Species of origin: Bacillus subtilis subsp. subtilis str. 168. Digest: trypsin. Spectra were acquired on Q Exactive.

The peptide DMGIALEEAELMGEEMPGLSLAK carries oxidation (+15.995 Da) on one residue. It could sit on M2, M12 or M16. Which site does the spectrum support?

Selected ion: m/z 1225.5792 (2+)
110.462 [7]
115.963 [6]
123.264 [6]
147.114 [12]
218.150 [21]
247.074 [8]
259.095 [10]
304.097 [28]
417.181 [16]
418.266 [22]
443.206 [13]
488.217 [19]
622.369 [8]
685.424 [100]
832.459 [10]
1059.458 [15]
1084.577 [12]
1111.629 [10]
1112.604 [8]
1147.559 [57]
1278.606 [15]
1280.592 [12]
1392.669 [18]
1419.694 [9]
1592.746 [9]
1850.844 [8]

site: M16 | peptide: DMGIALEEAELMGEEM(+15.99)PGLSLAK. Take y8 at 832.459 and y11 at 1147.559: this evidence fits M16 and not M12. Putting the modification on M16 matches b3 at 304.097, b5 at 488.217 and y11 at 1147.559; putting it on M2 does not.

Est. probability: 99%
Explained peaks: 147.11: y1 | 218.15: y2 | 418.27: y4 | 685.42: y7 | 832.46: y8 | 1147.56: y11 | 1278.61: y12 | 247.07: b2 | 304.10: b3 | 417.18: b4 | 488.22: b5 | 1059.46: b10